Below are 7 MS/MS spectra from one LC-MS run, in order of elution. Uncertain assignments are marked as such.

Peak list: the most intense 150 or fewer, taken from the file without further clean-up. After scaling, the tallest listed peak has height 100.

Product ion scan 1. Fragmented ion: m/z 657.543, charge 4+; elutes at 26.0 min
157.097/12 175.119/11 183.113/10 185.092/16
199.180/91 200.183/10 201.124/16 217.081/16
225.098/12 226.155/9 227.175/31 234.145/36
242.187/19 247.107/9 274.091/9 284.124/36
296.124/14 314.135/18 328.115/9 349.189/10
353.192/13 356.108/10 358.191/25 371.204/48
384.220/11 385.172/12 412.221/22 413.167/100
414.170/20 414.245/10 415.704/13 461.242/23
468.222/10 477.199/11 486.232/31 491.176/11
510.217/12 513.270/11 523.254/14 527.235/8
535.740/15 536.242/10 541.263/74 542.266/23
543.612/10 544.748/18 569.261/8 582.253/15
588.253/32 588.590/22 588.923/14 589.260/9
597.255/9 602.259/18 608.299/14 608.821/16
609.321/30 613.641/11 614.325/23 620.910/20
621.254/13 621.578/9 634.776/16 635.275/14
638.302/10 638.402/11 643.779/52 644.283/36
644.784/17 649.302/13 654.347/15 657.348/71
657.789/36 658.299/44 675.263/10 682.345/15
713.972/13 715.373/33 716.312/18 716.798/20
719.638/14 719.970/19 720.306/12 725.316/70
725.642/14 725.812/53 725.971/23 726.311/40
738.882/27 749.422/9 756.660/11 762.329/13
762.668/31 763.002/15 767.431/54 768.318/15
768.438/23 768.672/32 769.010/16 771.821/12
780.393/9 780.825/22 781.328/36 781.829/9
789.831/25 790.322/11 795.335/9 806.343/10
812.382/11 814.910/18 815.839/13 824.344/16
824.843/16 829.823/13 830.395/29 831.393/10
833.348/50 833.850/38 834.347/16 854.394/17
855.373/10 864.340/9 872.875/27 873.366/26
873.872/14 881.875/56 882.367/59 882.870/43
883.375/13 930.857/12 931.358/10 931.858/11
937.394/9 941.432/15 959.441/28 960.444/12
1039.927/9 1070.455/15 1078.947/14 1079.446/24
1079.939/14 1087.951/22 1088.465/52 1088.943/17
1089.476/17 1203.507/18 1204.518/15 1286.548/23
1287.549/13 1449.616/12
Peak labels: 234.145 y2 | 371.204 y3 | 486.232 y4 | 614.325 y5 | 715.373 y6 | 358.191 y6++ | 830.395 y7 | 415.704 y7++ | 959.441 y8 | 544.748 y9++ | 1203.507 y10 | 602.259 y10++ | 930.857 y15++ | 620.910 y15+++ | 227.175 b2 | 767.431 b7 | 384.220 b7++ | 353.192 y3-H2O | 468.222 y4-H2O | 349.189 y6-H2O++ | 812.382 y7-H2O | 941.432 y8-H2O | 535.740 y9-H2O++ | 1286.548 y11-H3PO4 | 643.779 y11-H3PO4++ | 1449.616 y12-H3PO4 | 725.316 y12-H3PO4++ | 789.831 y13-H3PO4++ | 829.823 y13-H2O++ | 833.348 y14-H3PO4++ | 881.875 y15-H3PO4++ | 1087.951 y19-H3PO4++ | 749.422 b7-H2O | 199.180 a2 | 157.097 internal PS-CO | 185.092 internal PS | 217.081 internal SE | 225.098 internal HS | 226.155 internal KP | 242.187 internal LK | 284.124 internal PGE | 296.124 internal EPS-H2O | 314.135 internal EPS | 412.221 internal KPGE | 413.167 internal PGEE | 477.199 internal PSEY | 510.217 internal PGEEP | 597.255 internal PGEEPS | 200.183 a2 isotope | 414.170 internal PGEE isotope | 536.242 y9-H2O++ isotope | 644.283 y11-H3PO4++ isotope | 644.784 y11-H3PO4++ 2nd isotope | 725.812 y12-H3PO4++ isotope | 726.311 y12-H3PO4++ 2nd isotope | 768.438 b7 isotope | 831.393 y7 isotope | 833.850 y14-H3PO4++ isotope | 834.347 y14-H3PO4++ 2nd isotope | 931.358 y15++ isotope | 931.858 y15++ 2nd isotope | 960.444 y8 isotope | 1204.518 y10 isotope | 1287.549 y11-H3PO4 isotope
Peptide call: LLKPGEEPSEYT[Phospho]DEEDTKDHSK
Estimated probability: 99%
Could also be: nothing close
Calculated monoisotopic mass: 2626.1324 Da

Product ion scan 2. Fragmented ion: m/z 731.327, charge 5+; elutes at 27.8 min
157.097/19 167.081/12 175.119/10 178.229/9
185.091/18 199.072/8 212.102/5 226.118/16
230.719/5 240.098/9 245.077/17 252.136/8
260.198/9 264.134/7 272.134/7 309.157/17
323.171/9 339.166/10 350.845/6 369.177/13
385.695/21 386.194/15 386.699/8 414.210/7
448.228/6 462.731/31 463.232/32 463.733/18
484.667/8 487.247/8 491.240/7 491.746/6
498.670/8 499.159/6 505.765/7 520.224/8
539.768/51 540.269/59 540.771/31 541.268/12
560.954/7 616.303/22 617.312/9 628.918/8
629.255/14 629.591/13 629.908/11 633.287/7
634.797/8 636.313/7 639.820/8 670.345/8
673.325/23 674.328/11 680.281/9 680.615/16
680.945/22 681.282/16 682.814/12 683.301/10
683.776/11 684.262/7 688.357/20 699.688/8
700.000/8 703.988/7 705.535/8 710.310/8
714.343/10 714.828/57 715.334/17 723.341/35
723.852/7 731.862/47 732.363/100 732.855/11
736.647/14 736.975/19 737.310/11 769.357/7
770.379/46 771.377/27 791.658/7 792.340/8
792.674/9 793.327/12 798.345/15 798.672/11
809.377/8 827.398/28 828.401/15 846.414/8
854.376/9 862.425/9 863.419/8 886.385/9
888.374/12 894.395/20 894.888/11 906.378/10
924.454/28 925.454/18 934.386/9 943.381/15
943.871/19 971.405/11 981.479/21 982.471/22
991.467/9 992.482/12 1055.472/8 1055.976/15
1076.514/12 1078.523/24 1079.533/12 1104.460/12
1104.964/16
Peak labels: 175.119 y1 | 616.303 y6 | 673.325 y7 | 770.379 y8 | 385.695 y8++ | 827.398 y9 | 414.210 y9++ | 924.454 y10 | 462.731 y10++ | 981.479 y11 | 491.240 y11++ | 1078.523 y12 | 539.768 y12++ | 723.852 y16++ | 272.134 b2 | 498.670 b8++ | 628.918 b17+++ | 680.281 b19+++ | 809.377 y9-H2O | 682.814 b12-H3PO4++ | 212.102 internal PGG | 226.118 internal GPA | 252.136 internal PGP | 309.157 internal PGPG | 323.171 internal PGPA | 339.166 internal PSPG | 369.177 internal PSPS | 463.232 internal PGPGPG | 520.224 internal PGGHGN | 386.194 y8++ isotope | 386.699 y8++ 2nd isotope | 491.746 y11++ isotope | 540.269 y12++ isotope | 540.771 y12++ 2nd isotope | 541.268 y12++ 3rd isotope | 617.312 y6 isotope | 629.255 b17+++ isotope | 629.591 b17+++ 2nd isotope | 674.328 y7 isotope | 680.615 b19+++ isotope | 680.945 b19+++ 2nd isotope | 681.282 b19+++ 3rd isotope | 771.377 y8 isotope | 828.401 y9 isotope | 925.454 y10 isotope | 1079.533 y12 isotope
Peptide call: RDS[Phospho]DM[Oxidation]ASHIQQPGGHGNPGPAPSPSPGPGPGPGASER
Estimated probability: 50%
Could also be: RDSDM[Oxidation]AS[Phospho]HIQQPGGHGNPGPAPSPSPGPGPGPGASER (40%)
Same sequence; the site is what is uncertain.

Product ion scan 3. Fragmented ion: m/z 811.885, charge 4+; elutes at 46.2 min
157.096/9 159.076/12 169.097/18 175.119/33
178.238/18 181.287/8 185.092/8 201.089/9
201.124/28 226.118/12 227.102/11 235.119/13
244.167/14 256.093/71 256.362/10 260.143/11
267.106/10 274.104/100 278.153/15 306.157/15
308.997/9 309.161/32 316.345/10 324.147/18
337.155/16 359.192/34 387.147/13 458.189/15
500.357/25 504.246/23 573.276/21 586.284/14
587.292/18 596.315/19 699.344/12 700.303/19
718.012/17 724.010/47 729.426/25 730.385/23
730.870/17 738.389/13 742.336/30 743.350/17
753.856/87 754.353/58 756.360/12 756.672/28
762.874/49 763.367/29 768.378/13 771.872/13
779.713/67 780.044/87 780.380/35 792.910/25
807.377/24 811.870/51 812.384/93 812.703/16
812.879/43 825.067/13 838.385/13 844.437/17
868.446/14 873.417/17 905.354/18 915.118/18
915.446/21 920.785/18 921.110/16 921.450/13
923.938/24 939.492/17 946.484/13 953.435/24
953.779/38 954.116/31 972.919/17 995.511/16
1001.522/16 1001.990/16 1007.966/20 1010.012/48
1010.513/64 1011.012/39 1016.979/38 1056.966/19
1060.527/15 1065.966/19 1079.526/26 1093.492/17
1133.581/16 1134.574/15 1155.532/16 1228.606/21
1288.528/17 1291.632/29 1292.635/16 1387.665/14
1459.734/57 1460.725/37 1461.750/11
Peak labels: 175.119 y1 | 500.357 y4 | 729.426 y6 | 844.437 y7 | 1133.581 y10 | 1291.632 y12 | 1459.734 y14 | 730.385 y14++ | 1010.012 y19++ | 1093.492 y20++ | 953.435 y27+++ | 159.076 b2 | 274.104 b3 | 256.093 b3-H2O | 807.377 parent-H2O++++ | 226.118 internal PAG | 306.157 internal HPA | 387.147 internal PSSD | 458.189 internal PSSDA | 586.284 internal PSSDAK | 1010.513 y19++ isotope | 1011.012 y19++ 2nd isotope | 1134.574 y10 isotope | 1292.635 y12 isotope | 1460.725 y14 isotope
Peptide call: ASDIPSSDAKSS[Phospho]PPVEHPAGTSTTDNDVIIR
Estimated probability: 50%
Could also be: ASDIPS[Phospho]SDAKSSPPVEHPAGTSTTDNDVIIR (15%); ASDIPSS[Phospho]DAKSSPPVEHPAGTSTTDNDVIIR (10%); ASDIPSSDAKS[Phospho]SPPVEHPAGTSTTDNDVIIR (10%)
Same sequence; the site is what is uncertain.

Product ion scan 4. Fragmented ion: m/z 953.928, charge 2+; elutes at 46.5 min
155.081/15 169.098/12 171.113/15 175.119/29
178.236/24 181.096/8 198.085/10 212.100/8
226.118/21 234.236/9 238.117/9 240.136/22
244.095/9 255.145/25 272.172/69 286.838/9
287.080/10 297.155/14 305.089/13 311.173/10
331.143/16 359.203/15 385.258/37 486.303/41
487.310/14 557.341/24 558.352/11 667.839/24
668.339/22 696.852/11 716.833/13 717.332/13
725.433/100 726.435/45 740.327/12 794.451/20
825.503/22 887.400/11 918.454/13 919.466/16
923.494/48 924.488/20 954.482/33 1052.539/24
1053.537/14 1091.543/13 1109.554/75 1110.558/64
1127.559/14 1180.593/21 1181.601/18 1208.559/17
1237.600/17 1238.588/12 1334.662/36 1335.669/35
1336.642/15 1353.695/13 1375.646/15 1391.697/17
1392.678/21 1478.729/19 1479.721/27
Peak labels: 175.119 y1 | 272.172 y2 | 385.258 y3 | 486.303 y4 | 557.341 y5 | 725.433 y7 | 716.833 y14++ | 171.113 b2 | 331.143 b3 | 255.145 y2-NH3 | 794.451 y8-H3PO4 | 923.494 y9-H3PO4 | 1052.539 y10-H3PO4 | 1109.554 y11-H3PO4 | 1180.593 y12-H3PO4 | 1334.662 y14-H3PO4 | 667.839 y14-H3PO4++ | 1391.697 y15-H3PO4 | 1478.729 y16-H3PO4 | 155.081 internal GP | 169.098 internal PA | 226.118 internal PGA | 240.136 internal PAA | 487.310 y4 isotope | 668.339 y14-H3PO4++ isotope | 717.332 y14++ isotope | 726.435 y7 isotope | 1053.537 y10-H3PO4 isotope | 1110.558 y11-H3PO4 isotope | 1181.601 y12-H3PO4 isotope | 1335.669 y14-H3PO4 isotope | 1479.721 y16-H3PO4 isotope
Peptide call: GLC[Carbamidomethyl]SGPGAGEES[Phospho]PAATLPR
Estimated probability: 99%
Could also be: nothing close
Calculated monoisotopic mass: 1905.8292 Da

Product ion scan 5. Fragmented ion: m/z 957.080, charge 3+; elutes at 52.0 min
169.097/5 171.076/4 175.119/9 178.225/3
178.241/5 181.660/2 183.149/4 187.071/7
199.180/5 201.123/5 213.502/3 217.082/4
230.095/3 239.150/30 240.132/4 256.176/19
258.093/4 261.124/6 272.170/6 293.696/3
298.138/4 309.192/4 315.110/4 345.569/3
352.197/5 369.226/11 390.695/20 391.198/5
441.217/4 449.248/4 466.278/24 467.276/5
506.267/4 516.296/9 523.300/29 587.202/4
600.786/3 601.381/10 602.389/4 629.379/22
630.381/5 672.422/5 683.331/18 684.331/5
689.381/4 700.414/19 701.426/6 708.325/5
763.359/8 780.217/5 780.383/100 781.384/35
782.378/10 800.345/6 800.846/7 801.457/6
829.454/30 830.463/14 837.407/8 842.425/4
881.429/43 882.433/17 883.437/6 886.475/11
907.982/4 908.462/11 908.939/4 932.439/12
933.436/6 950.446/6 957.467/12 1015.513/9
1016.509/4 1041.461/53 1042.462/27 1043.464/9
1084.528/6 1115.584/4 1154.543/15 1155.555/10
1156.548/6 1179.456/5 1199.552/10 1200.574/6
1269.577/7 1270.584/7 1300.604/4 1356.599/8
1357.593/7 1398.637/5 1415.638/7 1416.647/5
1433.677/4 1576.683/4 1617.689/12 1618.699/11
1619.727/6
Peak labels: 175.119 y1 | 272.170 y2 | 369.226 y3 | 466.278 y4 | 523.300 y5 | 683.331 y6 | 780.383 y7 | 390.695 y7++ | 881.429 y8 | 441.217 y8++ | 1041.461 y9 | 1154.543 y10 | 1269.577 y11 | 1356.599 y12 | 256.176 b2 | 516.296 b4 | 629.379 b5 | 700.414 b6 | 829.454 b7 | 886.475 b8 | 1015.513 b9 | 352.197 y3-NH3 | 449.248 y4-NH3 | 506.267 y5-NH3 | 763.359 y7-NH3 | 239.150 b2-NH3 | 1084.528 b10-H3PO4 | 1199.552 b11-H3PO4 | 1300.604 b12-H3PO4 | 1415.638 b13-H3PO4 | 708.325 b13-H3PO4++ | 1617.689 b15-H3PO4 | 601.381 a5 | 672.422 a6 | 801.457 a7 | 187.071 internal EG | 217.082 internal DT | 261.124 internal PY | 315.110 internal PC[Carbamidomethyl]G | 391.198 y7++ isotope | 602.389 a5 isotope | 630.381 b5 isotope | 684.331 y6 isotope | 781.384 y7 isotope | 830.463 b7 isotope | 882.433 y8 isotope | 883.437 y8 2nd isotope | 1016.509 b9 isotope | 1042.462 y9 isotope | 1043.464 y9 2nd isotope | 1155.555 y10 isotope | 1270.584 y11 isotope | 1357.593 y12 isotope | 1416.647 b13-H3PO4 isotope | 1618.699 b15-H3PO4 isotope
Peptide call: VRPYIAEGES[Phospho]DTDSDLC[Carbamidomethyl]TPC[Carbamidomethyl]GPPPR
Estimated probability: 90%
Could also be: VRPYIAEGESDT[Phospho]DSDLC[Carbamidomethyl]TPC[Carbamidomethyl]GPPPR (10%)
Same sequence; the site is what is uncertain.
Calculated monoisotopic mass: 2868.2096 Da

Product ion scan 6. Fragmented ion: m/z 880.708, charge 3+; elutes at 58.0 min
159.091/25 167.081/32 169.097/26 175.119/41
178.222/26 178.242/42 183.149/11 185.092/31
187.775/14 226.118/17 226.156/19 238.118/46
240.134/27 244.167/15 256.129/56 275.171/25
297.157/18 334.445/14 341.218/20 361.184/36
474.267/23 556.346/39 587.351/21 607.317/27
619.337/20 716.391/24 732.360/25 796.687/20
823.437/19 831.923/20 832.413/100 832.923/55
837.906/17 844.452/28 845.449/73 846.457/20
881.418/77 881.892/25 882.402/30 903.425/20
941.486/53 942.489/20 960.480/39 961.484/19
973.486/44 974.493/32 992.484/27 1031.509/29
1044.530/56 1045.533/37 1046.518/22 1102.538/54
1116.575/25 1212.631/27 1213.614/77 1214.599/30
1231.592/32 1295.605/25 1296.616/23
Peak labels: 175.119 y1 | 361.184 y3 | 474.267 y4 | 587.351 y5 | 844.452 y7 | 973.486 y8 | 1044.530 y9 | 1212.631 y11 | 974.493 y8 isotope | 1045.533 y9 isotope
Peptide call: DSDQVAQSDGEES[Phospho]PAAEEQLLGER
Estimated probability: 45%
Could also be: DS[Phospho]DQVAQSDGEESPAAEEQLLGER (30%); DSDQVAQS[Phospho]DGEESPAAEEQLLGER (10%)
Same sequence; the site is what is uncertain.

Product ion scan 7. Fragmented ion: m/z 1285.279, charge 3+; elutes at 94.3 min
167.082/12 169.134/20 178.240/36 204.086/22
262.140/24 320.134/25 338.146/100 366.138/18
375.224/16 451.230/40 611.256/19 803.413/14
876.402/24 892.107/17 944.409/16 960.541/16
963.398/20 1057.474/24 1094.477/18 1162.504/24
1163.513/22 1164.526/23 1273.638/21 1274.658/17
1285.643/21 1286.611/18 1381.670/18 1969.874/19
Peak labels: 262.140 y2 | 375.224 y3 | 960.541 y8 | 338.146 b3 | 451.230 b4 | 611.256 b5 | 1381.670 y25-NH3++ | 320.134 b3-H2O | 1057.474 b9-H2O
Peptide call: AEHIC[Carbamidomethyl]TYSLSPSELPVASVEKDSPES[Phospho]PFEVIIDK
Estimated probability: 30%
Could also be: AEHIC[Carbamidomethyl]TYSLSPSELPVASVEKDS[Phospho]PESPFEVIIDK (15%)
Same sequence; the site is what is uncertain.

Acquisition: Material from Mus musculus was analysed. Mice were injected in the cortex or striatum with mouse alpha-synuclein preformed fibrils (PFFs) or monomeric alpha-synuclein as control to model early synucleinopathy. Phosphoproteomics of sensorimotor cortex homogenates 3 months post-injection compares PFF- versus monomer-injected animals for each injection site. Experimental condition: strain: C57; material: sensorimotor cortex homogenate; treatment: monomeric alpha-synuclein (control); time: 3 months post-injection; extract: phosphopeptide enrichment (PolyMAC). The proteins were cleaved with trypsin. How were the spectra acquired? On Orbitrap Fusion Lumos, using HCD.